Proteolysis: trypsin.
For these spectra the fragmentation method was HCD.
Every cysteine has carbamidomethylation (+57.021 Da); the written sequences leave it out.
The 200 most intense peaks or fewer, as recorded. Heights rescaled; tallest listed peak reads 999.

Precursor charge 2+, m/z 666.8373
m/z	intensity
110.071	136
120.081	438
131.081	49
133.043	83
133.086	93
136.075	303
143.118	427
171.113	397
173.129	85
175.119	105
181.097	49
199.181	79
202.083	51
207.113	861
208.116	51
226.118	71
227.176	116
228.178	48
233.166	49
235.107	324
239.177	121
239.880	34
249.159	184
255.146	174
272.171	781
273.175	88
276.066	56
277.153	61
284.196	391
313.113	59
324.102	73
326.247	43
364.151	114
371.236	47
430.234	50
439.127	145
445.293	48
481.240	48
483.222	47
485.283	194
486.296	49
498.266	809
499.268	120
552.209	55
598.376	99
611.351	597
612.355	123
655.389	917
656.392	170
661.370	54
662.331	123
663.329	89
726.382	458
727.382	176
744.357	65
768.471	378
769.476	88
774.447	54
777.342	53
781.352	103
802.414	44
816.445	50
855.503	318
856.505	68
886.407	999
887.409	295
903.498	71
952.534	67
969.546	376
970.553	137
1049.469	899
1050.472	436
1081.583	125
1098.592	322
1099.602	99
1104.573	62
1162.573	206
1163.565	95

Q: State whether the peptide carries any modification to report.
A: The answer is no.

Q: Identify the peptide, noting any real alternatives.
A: GLLYCDLPEPR
Match probability: 99%

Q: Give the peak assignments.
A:
| m/z | ion |
|---|---|
| 175.119 | y1 +R |
| 272.171 | y2 +P |
| 498.266 | y4 +PE |
| 611.351 | y5 +L |
| 726.382 | y6 +D |
| 886.407 | y7 +C |
| 1049.469 | y8 +Y |
| 171.113 | b2 +GL |
| 284.196 | b3 +L |
| 255.146 | y2-NH3 |
| 481.240 | y4-NH3 |
| 143.118 | a2 |
| 199.181 | LL-CO internal |
| 227.176 | LL internal |
| 249.159 | LY-CO internal |
| 276.066 | CD internal |
| 277.153 | LY internal |
| 324.102 | YC internal |
| 439.127 | YCD internal |
| 552.209 | LYCD internal |
| 133.043 | immonium C(cam) |
| 136.075 | immonium Y |
| 273.175 | y2 isotope |
| 499.268 | y4 isotope |
| 612.355 | y5 isotope |
| 727.382 | y6 isotope |
| 887.409 | y7 isotope |
| 1050.472 | y8 isotope |

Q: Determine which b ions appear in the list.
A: b2 and b3.

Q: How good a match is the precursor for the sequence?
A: Error in ppm: +4.3 (calculated m/z 666.8345).

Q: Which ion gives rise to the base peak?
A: The ion at m/z 886.407 is y7, corresponding to the last 7 residues (CDLPEPR), charge 1+.

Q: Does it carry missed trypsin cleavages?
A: Missed cleavages: none.